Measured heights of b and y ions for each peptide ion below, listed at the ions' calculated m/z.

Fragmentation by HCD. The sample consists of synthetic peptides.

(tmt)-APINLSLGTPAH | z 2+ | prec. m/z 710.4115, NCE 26
156.077/58 y1;227.114/4 y2;301.207/21 b1;324.167/92 y3;425.214/6 y4;
482.236/10 y5;511.344/4 b3;595.320/5 y6;625.387/7 b4;682.352/6 y7;
738.471/13 b5;795.436/1 y8;825.503/18 b6;909.479/2 y9;938.587/20 b7;
995.609/18 b8;1096.656/100 b9;1119.616/19 y11;1264.746/43 b11

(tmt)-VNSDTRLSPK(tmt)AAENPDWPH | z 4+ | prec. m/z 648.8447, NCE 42
156.077/100 y1;253.130/55 y2;329.239/14 b1;439.209/2 y3;443.282/9 b2;
451.748/4 b6++;519.644/5 b10+++;530.314/6 b3;543.323/4 b11+++;551.806/1 b8++;
567.002/6 b12+++;610.016/14 b13+++;645.341/68 b4;648.030/16 b14+++;680.381/3 b15+++;
718.723/22 b16+++;746.388/3 b5;778.962/1 b10++;814.480/2 b11++;971.542/3 b14++;
1077.581/2 b16++

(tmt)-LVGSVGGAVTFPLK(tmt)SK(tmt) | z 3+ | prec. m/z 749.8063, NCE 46
343.254/100 b1;376.276/24 y1;410.786/4 y3++;442.323/35 b2;463.308/30 y2;
467.328/1 y4++;499.344/28 b3;515.855/19 y5++;586.376/47 b4;589.389/4 y6++;
639.913/2 y7++;685.445/14 b5;742.466/11 b6;799.488/37 b7;820.566/10 y3;
870.525/28 b8;933.650/4 y4;969.593/7 b9;1030.703/19 y5;1070.641/4 b10;
1177.771/3 y6;1278.819/2 y7

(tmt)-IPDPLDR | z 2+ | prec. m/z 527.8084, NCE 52
175.119/100 y1;290.146/9 y2;308.158/2 y5++;343.254/37 b1;403.230/3 y3;
440.307/1 b2;500.283/55 y4;555.334/19 b3

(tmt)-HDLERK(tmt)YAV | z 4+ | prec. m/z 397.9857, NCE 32
118.086/29 y1;184.118/90 b1++;189.123/12 y2;241.632/44 b2++;294.166/8 b5+++;
298.174/6 b3++;362.695/9 b4++;367.229/68 b1;408.238/6 y8+++;413.252/31 b6+++;
433.276/20 y5++;440.746/8 b5++;467.607/54 b7+++;491.286/68 b8+++;497.798/95 y6++;
554.340/96 y7++;595.340/5 b3;611.853/100 y8++;709.445/5 y4;724.383/3 b4

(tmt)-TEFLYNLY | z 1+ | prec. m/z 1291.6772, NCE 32
331.218/13 b1;460.260/58 b2;607.329/100 b3;720.413/100 b4;883.476/55 b5;
997.519/68 b6;1110.603/19 b7

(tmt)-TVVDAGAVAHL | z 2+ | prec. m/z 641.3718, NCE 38
269.161/84 y2;331.218/11 b1;340.198/23 y3;430.286/17 b2;439.266/3 y4;
529.355/15 b3;567.325/1 y6;575.825/5 b10++;638.362/4 y7;644.382/42 b4;
715.419/13 b5;753.389/1 y8;772.440/48 b6;843.477/100 b7;852.457/1 y9;
942.546/49 b8;951.526/1 y10;1013.583/47 b9

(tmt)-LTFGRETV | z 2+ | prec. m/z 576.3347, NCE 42
118.086/28 y1;219.134/42 y2;343.254/91 b1;348.177/3 y3;402.750/62 b5++;
405.211/2 y7++;444.302/100 b2;467.271/17 b6++;517.795/19 b7++;561.299/14 y5;
591.370/50 b3;648.392/53 b4;708.367/17 y6;809.415/40 y7

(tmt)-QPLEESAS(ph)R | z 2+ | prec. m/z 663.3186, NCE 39
175.119/33 y1;358.229/100 b1;455.282/4 b2;568.366/11 b3;697.408/16 b4;
826.451/15 b5;913.483/5 b6

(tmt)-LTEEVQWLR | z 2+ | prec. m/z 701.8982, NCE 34
175.119/5 y1;343.254/3 b1;573.345/1 b3;701.409/7 y5;702.387/100 b4;
801.456/2 b5;929.514/3 b6;1060.542/2 y8

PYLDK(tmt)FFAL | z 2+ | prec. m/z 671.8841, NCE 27
203.139/7 y2;261.123/59 b2;350.207/9 y3;374.207/25 b3;423.750/60 b5++;
489.234/32 b4;497.276/91 y4;570.818/95 b7++;606.337/100 b8++;846.492/20 b5;
854.534/29 y5;969.561/34 y6;993.561/18 b6;1082.645/50 y7;1245.708/7 y8

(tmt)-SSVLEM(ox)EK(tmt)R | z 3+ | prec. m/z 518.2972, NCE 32
175.119/42 y1;266.692/100 y2++;317.202/5 b1;331.213/8 y3++;404.234/12 b2;
404.731/46 y4++;503.303/52 b3;525.794/5 y6++;532.377/3 y2;616.387/42 b4;
618.845/10 y8++;689.886/31 b8++;745.429/69 b5;1021.507/12 b7

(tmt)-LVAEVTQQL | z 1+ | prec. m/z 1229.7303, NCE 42
132.102/1 y1;343.254/100 b1;442.323/70 b2;513.360/54 b3;642.402/64 b4;
741.471/8 b5;842.518/2 b6

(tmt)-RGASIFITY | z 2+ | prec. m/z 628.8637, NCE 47
182.081/71 y1;283.129/31 y2;301.185/89 b4++;357.727/36 b5++;386.271/29 b1;
431.261/29 b6++;443.293/6 b2;514.330/13 b3;601.362/96 b4;714.446/100 b5;
861.514/51 b6;974.598/3 b7